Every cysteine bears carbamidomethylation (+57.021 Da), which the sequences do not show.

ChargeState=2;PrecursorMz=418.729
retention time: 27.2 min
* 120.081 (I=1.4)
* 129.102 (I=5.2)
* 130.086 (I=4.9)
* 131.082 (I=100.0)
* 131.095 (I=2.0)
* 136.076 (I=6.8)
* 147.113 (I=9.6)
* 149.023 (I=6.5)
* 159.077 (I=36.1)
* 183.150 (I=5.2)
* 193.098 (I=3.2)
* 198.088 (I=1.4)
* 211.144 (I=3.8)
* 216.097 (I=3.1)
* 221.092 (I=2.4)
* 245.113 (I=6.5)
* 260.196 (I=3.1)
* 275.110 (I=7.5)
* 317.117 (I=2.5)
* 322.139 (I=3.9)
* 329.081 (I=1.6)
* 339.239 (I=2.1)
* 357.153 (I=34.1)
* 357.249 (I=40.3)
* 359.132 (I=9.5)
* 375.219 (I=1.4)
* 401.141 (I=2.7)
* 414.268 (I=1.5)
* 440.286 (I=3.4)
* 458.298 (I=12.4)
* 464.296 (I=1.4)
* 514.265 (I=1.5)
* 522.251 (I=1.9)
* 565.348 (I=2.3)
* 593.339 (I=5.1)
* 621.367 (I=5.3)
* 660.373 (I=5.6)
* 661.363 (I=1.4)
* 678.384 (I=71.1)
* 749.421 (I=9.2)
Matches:
- SAGYTPLK - 0.99
Formula: C38H61N9O12; Monoisotopic mass: 835.4440 Da; Bonds covered: 7 of 7; Organism: Aspergillus oryzae; Precursor neutral mass: 835.443 Da
Ion assignments:
* 120.081 (I=1.4) (n/a)
* 129.102 (I=5.2) (y1-H2O)
* 130.086 (I=4.9) (y1-NH3)
* 131.082 (I=100.0) (a2)
* 131.095 (I=2.0) (n/a)
* 136.076 (I=6.8) (Imm-Y)
* 147.113 (I=9.6) (y1)
* 149.023 (I=6.5) (n/a)
* 159.077 (I=36.1) (b2)
* 183.150 (I=5.2) (int PL-CO)
* 193.098 (I=3.2) (int GY-CO)
* 198.088 (I=1.4) (b3-H2O)
* 211.144 (I=3.8) (int PL)
* 216.097 (I=3.1) (b3)
* 221.092 (I=2.4) (int GY)
* 245.113 (I=6.5) (n/a)
* 260.196 (I=3.1) (y2)
* 275.110 (I=7.5) (n/a)
* 317.117 (I=2.5) (n/a)
* 322.139 (I=3.9) (int GYT)
* 329.081 (I=1.6) (n/a)
* 339.239 (I=2.1) (y3-H2O)
* 357.153 (I=34.1) (n/a)
* 357.249 (I=40.3) (y3)
* 359.132 (I=9.5) (n/a)
* 375.219 (I=1.4) (y7^2+)
* 401.141 (I=2.7) (n/a)
* 414.268 (I=1.5) (n/a)
* 440.286 (I=3.4) (y4-H2O)
* 458.298 (I=12.4) (y4)
* 464.296 (I=1.4) (n/a)
* 514.265 (I=1.5) (n/a)
* 522.251 (I=1.9) (n/a)
* 565.348 (I=2.3) (n/a)
* 593.339 (I=5.1) (n/a)
* 621.367 (I=5.3) (y5)
* 660.373 (I=5.6) (y6-H2O)
* 661.363 (I=1.4) (y6-NH3)
* 678.384 (I=71.1) (y6)
* 749.421 (I=9.2) (y7)

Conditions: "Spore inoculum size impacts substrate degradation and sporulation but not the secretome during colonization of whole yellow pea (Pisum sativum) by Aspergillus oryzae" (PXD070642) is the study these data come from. The study covers Lathyrus oleraceus and Aspergillus oryzae RIB40. The sample: material: aqueous extract of colonized pea; time: 7 days; medium: whole yellow pea (solid-state fermentation). Digestion: trypsin. Instrument for these spectra: Orbitrap Exploris 480.